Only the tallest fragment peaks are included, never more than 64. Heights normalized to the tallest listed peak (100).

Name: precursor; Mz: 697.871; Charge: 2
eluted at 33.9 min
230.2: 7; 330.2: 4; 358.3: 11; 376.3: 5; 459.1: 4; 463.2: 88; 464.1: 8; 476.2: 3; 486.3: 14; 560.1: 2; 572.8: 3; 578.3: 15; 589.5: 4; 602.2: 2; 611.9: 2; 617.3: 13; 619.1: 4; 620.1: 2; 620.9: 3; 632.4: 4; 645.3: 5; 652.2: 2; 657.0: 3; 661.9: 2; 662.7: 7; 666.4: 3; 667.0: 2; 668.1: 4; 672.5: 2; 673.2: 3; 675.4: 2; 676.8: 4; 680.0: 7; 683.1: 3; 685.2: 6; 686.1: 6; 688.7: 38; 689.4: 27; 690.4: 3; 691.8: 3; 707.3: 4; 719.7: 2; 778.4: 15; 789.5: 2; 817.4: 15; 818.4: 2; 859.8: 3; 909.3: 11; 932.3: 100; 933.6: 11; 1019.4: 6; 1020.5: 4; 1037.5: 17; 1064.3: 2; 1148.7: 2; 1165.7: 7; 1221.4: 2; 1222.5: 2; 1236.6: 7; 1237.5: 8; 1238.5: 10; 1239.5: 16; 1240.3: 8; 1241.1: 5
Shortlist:
1) [TMT6plex]-QQMAEDSK[TMT6plex] [99%]
PTMs: a TMT 6/10/11-plex tag on the N-terminus and a TMT 6/10/11-plex tag on K8; Share of listed intensity explained: 60%; Bond coverage: 6 of 7; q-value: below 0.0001; Protein's organism: Mus musculus; Order not fixed by the main ion series: A4-E5
Identified fragments: 330.2 -> a1, 358.3 -> b1 or y1-H2O, 376.3 -> y1, 463.2 -> y2, 464.1 -> y2 13C, 486.3 -> b2, 578.3 -> y3, 617.3 -> b3, 688.7 -> precursor-H2O++, 778.4 -> y5, 817.4 -> b5, 818.4 -> b5 13C, 909.3 -> y6, 932.3 -> b6, 1037.5 -> y7

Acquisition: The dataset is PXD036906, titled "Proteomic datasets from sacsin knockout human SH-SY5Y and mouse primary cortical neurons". Sample: Mus musculus. The protein sample was treated with trypsin for digestion. For these spectra the fragmentation method was CID. MS2 resolution: low (0.5 m/z tolerance).